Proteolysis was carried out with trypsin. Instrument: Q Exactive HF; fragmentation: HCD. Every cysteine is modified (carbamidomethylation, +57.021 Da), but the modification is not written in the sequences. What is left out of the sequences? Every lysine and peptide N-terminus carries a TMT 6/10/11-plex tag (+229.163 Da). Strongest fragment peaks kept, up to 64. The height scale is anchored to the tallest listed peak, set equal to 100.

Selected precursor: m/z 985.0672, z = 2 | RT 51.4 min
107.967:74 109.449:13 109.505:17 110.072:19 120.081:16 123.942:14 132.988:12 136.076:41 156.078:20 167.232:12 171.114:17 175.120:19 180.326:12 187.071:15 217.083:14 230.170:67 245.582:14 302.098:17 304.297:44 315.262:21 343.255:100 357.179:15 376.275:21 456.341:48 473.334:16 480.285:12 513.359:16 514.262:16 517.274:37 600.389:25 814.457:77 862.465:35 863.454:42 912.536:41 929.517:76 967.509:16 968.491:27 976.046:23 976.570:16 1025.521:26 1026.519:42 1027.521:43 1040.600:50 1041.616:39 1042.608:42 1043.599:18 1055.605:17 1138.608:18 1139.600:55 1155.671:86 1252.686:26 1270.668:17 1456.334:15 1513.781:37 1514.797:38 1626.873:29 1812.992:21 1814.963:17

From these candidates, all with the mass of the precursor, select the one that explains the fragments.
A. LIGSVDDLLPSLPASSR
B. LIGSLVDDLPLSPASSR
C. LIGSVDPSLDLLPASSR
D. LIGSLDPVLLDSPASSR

Best fit: A
Matching the b and y ions to the spectrum gives 14 for A, 11 for B, 9 for C and 8 for D.

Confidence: 99%
Fragment matches: internal IG at 171.11, y1 at 175.12, whole tag at 230.17, a1 at 315.26, b1 at 343.26, b2 at 456.34, b3 at 513.36, y5 at 517.27, b4 at 600.39, y8 at 814.46, b7 at 929.52, p-18^2 at 976.05, y10 at 1040.60, b8 at 1042.61, y11-17 at 1138.61, b9 at 1155.67, y12 at 1270.67, y15 at 1513.78, y16 at 1626.87